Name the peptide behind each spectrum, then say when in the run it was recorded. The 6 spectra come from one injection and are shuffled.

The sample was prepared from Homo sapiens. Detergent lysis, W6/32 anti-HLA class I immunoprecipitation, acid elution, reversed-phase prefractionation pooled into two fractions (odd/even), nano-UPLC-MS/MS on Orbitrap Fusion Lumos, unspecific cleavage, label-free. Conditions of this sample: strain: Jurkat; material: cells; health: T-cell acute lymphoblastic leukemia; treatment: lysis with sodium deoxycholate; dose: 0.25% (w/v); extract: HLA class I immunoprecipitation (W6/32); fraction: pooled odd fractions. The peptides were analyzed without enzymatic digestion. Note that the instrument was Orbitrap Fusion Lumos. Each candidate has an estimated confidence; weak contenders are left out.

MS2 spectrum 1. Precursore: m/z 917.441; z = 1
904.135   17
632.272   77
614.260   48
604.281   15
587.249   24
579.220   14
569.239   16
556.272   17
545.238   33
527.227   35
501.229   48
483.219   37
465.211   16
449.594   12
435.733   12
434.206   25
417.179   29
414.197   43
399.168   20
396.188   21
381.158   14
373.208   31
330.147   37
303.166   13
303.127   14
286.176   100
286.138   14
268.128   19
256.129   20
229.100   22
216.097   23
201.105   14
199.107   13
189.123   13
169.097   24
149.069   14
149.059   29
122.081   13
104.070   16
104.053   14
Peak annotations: 189.123 y2, 286.176 y3, 373.208 y4, 229.100 b2, 330.147 b3, 417.179 b4, 545.238 b5, 632.272 b6, 399.168 b4-H2O, 527.227 b5-H2O, 614.260 b6-H2O, 201.105 a2, 169.097 internal-PA, 199.107 internal-PT, 216.097 internal-SQ, 256.129 internal-SPA, 268.128 internal-PTS-H2O, 286.138 internal-PTS, 303.127 internal-SQS, 414.197 internal-PTSQ, 501.229 internal-PTSQS, 104.053 imm M
Potential peptides: {"MPTSQSPAV": "99%"}
Retention time: 45.6 min

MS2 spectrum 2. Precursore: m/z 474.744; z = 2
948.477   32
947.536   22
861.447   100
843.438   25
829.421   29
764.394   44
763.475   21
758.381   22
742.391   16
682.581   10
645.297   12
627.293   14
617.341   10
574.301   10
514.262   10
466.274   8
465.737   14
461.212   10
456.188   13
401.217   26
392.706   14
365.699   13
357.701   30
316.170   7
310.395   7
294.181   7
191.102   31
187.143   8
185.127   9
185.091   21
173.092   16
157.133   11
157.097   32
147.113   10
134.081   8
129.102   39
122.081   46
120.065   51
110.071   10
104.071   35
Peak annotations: 120.065 y1, 191.102 y2, 764.394 y7, 861.447 y8, 185.091 b2, 514.262 b5, 645.297 b6, 758.381 b7, 829.421 b8, 173.092 y2-H2O, 843.438 y8-H2O, 627.293 b6-H2O, 157.097 a2, 465.737 precursor-H2O(2+), 948.477 precursor, 157.133 internal-LA-CO, 185.127 internal-LA, 316.170 internal-MLA, 461.212 internal-NSKM
Potential peptides: {"SPNSKMLAT": "99%"}
Retention time: 34.0 min

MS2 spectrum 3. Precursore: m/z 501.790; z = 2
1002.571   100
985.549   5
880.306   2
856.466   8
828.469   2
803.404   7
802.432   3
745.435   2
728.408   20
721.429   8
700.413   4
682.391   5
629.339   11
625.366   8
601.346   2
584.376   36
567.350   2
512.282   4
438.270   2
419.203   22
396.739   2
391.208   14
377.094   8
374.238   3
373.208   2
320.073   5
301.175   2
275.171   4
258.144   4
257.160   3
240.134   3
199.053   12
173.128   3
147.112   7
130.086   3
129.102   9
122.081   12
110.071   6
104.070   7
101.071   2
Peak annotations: 147.112 y1, 275.171 y2, 374.238 y3, 584.376 y5, 721.429 y6, 396.739 y7(2+), 419.203 b4, 629.339 b6, 728.408 b7, 856.466 b8, 129.102 y1-H2O, 130.086 y1-NH3, 257.160 y2-H2O, 258.144 y2-NH3, 567.350 y5-NH3, 391.208 a4, 601.346 a6, 700.413 a7, 828.469 a8, 1002.571 precursor, 438.270 internal-PLVQ, 101.071 imm Q, 110.071 imm H
Potential peptides: {"[-17.0265]-QVAHPLVQK": "99%"}
Retention time: 38.5 min

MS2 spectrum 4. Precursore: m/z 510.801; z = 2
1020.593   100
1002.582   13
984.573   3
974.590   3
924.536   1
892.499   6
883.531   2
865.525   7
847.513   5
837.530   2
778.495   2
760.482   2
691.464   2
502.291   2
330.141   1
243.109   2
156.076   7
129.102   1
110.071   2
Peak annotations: 156.076 y1, 243.109 y2, 330.141 y3, 892.499 y8, 691.464 b6, 778.495 b7, 865.525 b8, 760.482 b7-H2O, 847.513 b8-H2O, 837.530 a8, 502.291 precursor-NH3(2+), 1020.593 precursor, 110.071 imm H
Potential peptides: {"KPRVPLSSH": "99%"}
Retention time: 26.1 min

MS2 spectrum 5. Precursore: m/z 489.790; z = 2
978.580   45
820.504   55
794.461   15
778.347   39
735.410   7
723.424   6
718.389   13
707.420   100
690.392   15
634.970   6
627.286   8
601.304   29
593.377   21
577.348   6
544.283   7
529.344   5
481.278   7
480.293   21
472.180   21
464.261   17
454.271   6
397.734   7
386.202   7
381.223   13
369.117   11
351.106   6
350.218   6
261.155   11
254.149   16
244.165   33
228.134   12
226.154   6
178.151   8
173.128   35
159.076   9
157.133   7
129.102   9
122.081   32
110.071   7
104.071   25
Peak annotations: 244.165 y2, 381.223 y3, 480.293 y4, 593.377 y5, 707.420 y6, 820.504 y7, 159.076 b2, 386.202 b4, 735.410 b7, 129.102 y1-H2O, 226.154 y2-H2O, 690.392 y6-NH3, 254.149 b3-H2O, 718.389 b7-NH3, 481.278 precursor-NH3(2+), 228.134 internal-IN, 350.218 internal-IVH, 464.261 internal-NIVH, 110.071 imm H
Potential peptides: {"GTINIVHPK": "99%"}
Retention time: 34.3 min

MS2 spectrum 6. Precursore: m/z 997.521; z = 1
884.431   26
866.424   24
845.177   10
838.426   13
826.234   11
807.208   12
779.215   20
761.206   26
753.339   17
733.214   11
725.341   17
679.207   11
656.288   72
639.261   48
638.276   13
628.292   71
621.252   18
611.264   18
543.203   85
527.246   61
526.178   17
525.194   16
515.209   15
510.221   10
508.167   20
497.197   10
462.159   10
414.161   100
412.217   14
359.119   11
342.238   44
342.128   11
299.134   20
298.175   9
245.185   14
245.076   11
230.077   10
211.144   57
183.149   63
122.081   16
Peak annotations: 245.185 y2, 342.238 y3, 884.431 y8, 211.144 b2, 298.175 b3, 412.217 b4, 527.246 b5, 656.288 b6, 753.339 b7, 866.424 b8, 510.221 b5-NH3, 638.276 b6-H2O, 639.261 b6-NH3, 183.149 a2, 628.292 a6, 725.341 a7, 838.426 a8, 230.077 internal-ND, 245.076 internal-DE, 299.134 internal-PSN, 342.128 internal-DEP, 359.119 internal-NDE, 414.161 internal-PSND, 543.203 internal-PSNDE
Potential peptides: {"LPSNDEPIL": "99%"}
Retention time: 71.5 min